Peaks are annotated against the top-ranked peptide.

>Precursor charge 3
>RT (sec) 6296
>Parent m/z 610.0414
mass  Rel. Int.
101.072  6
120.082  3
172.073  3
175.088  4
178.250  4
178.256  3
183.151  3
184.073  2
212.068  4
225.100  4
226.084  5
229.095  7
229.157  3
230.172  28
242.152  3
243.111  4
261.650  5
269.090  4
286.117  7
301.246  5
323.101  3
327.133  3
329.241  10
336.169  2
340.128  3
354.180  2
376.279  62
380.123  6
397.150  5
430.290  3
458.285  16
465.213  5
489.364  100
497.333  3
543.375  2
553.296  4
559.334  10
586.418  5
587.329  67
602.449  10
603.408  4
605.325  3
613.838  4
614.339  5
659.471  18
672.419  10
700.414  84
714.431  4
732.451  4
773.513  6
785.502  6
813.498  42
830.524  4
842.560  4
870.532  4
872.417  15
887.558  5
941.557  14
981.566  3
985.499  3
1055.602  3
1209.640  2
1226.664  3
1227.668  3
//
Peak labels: 489.364: y2; 700.414: b4; 587.329: b3; 376.279: y1; 813.498: b5; 230.172: intact tag; 659.471: y4; 458.285: b2; 941.557: b6; 559.334: a3; 672.419: a4; 602.449: y3; 329.241: b1; 229.095: NN internal; 286.117: NNG internal; 785.502: a5; 773.513: y5; 101.072: imm Q; 301.246: a1; 887.558: y6; 870.532: y6-NH3; 243.111: QN internal; 172.073: NG internal; 1055.602: b7; 430.290: a2; 1227.668: b9 isotope; 242.152: LQ internal; 1226.664: b9; 1209.640: b9-NH3
Putative IDs:
1) (+229.16)-VEELLQNNGIIK(+229.16) - confident, 99%
PTMs: a TMT 6/10/11-plex tag on the N-terminus and a TMT 6/10/11-plex tag on K12 | Theoretical neutral mass: 1827.0871 Da | Precursor mass error: +8.3 ppm | Matched intensity: 80% | Source protein: DNA-3-methyladenine glycosylase I (Dhaf_1933, B8FR58) | Taxon: Desulfitobacterium hafniense | Precursor neutral mass: 1827.102 Da | Residues whose order the peaks leave open: none

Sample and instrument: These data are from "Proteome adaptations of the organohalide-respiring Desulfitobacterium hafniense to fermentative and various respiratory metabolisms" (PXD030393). The origin of the sample is Desulfitobacterium hafniense DCB-2. Experimental condition: strain: DCB-2; material: cells; extract: OFF-Gel peptide fraction; fraction: 02. Enzymatic digestion was performed using trypsin. The peptide ions were fragmented by HCD; the mass spectrometer was Orbitrap Fusion Lumos.